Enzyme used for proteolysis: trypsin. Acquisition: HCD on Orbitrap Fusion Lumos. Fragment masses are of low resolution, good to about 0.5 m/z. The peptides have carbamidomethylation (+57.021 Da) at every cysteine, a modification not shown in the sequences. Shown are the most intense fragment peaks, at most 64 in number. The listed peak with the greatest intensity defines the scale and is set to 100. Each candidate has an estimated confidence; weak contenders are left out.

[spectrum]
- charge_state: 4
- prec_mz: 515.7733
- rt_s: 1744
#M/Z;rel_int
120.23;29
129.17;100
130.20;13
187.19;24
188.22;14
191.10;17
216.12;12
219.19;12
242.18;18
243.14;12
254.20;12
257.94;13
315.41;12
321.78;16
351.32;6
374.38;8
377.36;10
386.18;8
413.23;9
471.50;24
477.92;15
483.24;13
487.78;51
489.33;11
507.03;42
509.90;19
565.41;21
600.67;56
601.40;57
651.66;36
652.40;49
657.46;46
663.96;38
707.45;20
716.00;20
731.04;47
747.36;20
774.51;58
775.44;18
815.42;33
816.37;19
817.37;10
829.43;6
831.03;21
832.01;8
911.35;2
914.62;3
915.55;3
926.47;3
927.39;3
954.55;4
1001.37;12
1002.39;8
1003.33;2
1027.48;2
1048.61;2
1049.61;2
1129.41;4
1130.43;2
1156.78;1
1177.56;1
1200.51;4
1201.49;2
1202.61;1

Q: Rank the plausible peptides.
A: LKGTLSFIAKDDEGATHEK
Estimated confidence: 99%

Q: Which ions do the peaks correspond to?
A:
immonium F 120.23
y1-H2O 129.17
b2 242.18
y6²⁺ 321.78
b7²⁺ 374.38
y7²⁺ 386.18
y3 413.23
y13³⁺ 487.78
y10²⁺ 565.41
y11²⁺ 600.67
y12²⁺ 657.46
y13²⁺ 731.04
b7 747.36
y14²⁺ 774.51
b16-H2O²⁺ 815.42
y15²⁺ 831.03
b9-NH3 914.62
y9 1001.37
y9 M+1 1002.39
y10 1129.41
y10 M+1 1130.43
y11 1200.51
y11 M+1 1201.49

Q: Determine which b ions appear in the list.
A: b2 and b7.

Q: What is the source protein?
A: AP-3 complex subunit delta-1 (Ap3d1, O54774), residues 1063 to 1081.

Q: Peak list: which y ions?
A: y3, y6, y7, y9, y10, y11, y12, y13, y14 and y15.

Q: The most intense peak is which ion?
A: The m/z 129.17 peak is y1-H2O, meaning the last residue (K), charge 1+ after loss of water.